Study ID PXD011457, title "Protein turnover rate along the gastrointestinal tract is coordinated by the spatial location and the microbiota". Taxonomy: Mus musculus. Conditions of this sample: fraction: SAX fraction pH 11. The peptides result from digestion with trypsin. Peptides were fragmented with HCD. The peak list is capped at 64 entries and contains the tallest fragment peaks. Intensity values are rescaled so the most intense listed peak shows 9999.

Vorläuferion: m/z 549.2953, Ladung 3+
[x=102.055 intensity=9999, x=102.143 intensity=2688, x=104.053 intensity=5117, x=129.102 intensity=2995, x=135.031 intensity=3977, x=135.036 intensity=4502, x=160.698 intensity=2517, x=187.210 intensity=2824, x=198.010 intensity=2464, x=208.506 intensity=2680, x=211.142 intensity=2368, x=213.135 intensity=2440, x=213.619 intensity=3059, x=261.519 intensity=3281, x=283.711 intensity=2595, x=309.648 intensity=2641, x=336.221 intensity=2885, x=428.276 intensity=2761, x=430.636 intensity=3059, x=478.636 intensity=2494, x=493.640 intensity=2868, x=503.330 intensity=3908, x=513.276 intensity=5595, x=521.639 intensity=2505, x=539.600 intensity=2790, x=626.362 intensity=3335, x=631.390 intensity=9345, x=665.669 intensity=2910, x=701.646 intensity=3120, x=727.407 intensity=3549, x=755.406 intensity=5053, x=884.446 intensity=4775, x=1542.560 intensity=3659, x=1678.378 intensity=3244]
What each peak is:
  102.055 E immonium
  104.053 M immonium
  129.102 y1-H2O
  503.330 y4
  513.276 b4
  626.362 b5
  631.390 y5
  727.407 a6
  755.406 b6
  884.446 b7
Hits:
1. NRELLEEMQSLRK | 99%
Formula: C68H120N22O23S; Calculated monoisotopic mass: 1644.8617 Da; Cleavages seen: 6 of 12; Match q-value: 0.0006; Protein: Serine/threonine-protein kinase MRCK beta (Cdc42bpb, Q7TT50); Protein positions: 918-930